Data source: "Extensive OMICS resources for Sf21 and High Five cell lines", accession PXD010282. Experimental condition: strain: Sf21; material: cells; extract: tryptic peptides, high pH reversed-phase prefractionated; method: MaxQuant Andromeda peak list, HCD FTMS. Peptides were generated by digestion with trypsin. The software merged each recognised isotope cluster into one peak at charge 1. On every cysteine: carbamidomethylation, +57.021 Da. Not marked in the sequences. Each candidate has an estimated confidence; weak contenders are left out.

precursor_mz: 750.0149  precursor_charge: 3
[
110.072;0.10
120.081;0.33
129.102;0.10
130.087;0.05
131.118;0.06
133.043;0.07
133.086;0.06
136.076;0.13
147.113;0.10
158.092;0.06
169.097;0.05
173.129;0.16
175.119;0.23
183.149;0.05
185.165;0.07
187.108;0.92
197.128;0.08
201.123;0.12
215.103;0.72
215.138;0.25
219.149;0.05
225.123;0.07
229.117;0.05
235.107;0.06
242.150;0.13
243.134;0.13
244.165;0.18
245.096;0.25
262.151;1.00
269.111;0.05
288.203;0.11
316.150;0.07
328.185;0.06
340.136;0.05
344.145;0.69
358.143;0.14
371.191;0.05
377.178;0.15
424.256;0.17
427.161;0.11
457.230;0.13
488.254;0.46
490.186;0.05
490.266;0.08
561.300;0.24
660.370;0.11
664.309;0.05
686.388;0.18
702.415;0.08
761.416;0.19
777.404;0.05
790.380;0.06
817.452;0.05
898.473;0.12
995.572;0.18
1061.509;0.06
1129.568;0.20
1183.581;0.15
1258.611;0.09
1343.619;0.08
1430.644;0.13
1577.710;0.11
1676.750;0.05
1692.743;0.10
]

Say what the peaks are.
imm(H) 110.07, imm(F) 120.08, imm(C(cam)) 133.04, y1-17 158.09, int(TV-28) 173.13, y1 175.12, a2 187.11, int(TV) 201.12, b2 215.10, int(EI-28) 215.14, int(EI-18) 225.12, int(VE) 229.12, int(FS) 235.11, int(EI) 243.13, y2 262.15, a3 316.15, int(IVD) 328.19, b3 344.15, y3 377.18, b4 457.23, y4 490.27, y5 561.30, y6 660.37, y7 761.42, y8 898.47, y11 1183.58, y12 1343.62, y13 1430.64, y14 1577.71, y15 1692.74

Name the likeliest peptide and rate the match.
DVEIVDFSCGNNHTVAIDSR (confidence 99%)

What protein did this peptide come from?
Protein RCC2 homolog (LOC118279904, A0A9R0ERM9, Spodoptera frugiperda), residues 301 to 320.